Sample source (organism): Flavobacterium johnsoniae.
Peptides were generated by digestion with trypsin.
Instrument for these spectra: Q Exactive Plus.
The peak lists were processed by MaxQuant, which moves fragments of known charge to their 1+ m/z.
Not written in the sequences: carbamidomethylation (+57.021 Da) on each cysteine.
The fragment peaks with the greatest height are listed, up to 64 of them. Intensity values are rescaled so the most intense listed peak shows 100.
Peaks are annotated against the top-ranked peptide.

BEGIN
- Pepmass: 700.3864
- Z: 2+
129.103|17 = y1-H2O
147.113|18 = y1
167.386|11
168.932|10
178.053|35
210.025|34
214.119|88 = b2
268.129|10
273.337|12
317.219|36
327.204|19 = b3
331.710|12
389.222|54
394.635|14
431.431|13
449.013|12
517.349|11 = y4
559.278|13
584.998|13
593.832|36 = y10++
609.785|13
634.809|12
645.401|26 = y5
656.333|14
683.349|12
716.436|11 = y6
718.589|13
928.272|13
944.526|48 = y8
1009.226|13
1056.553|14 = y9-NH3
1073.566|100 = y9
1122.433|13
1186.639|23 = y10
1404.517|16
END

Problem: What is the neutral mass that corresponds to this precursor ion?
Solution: 1398.758 Da, where the mass equals 2 times (m/z − 1.00728).

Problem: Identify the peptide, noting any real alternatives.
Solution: VNLENNAQITRK
How sure: 99%

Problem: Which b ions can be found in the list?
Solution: b2 and b3.

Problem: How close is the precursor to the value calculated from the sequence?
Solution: Error in ppm: +0.2 (calculated m/z 700.3862).